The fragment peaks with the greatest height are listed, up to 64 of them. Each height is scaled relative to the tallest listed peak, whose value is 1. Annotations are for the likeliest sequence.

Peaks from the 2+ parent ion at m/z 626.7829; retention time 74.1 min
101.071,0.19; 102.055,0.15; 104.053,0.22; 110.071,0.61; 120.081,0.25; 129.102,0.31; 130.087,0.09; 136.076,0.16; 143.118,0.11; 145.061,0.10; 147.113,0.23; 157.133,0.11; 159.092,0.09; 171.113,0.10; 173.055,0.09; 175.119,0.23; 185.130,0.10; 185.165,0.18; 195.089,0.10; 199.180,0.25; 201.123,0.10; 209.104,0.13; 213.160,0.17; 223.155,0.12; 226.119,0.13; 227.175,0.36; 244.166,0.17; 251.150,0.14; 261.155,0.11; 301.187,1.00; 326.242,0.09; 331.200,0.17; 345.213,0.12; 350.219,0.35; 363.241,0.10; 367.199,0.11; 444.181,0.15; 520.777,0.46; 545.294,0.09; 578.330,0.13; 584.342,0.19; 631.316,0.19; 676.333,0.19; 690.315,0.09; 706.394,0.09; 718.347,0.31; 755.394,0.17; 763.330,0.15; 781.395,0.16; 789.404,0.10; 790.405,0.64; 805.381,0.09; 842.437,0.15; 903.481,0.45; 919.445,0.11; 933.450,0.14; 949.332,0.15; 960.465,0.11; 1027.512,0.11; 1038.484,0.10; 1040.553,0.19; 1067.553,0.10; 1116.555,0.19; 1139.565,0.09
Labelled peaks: 147.11 -> y_1 +K | 244.17 -> y_2 +P | 331.20 -> y_3 +S | 545.29 -> y_5 +DV | 676.33 -> y_6 +M | 129.10 -> y_1-H2O | 130.09 -> y_1-NH3 | 104.05 -> M immonium
Peptide call: DSM(ox)NLMDVSPK, 0.85
Formula: C50H85N13O20S2 | Calculated mass: 1251.5475 Da | Backbone bonds with an ion: 5 of 10 | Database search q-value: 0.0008 | Precursor neutral mass: 1251.551 Da | Order not fixed by the main ion series: D1-L5, D7-V8

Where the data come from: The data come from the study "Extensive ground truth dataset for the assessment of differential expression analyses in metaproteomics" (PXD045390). The protein sample was treated with trypsin for digestion. Note that the data were acquired on Orbitrap Exploris 480 with HCD fragmentation.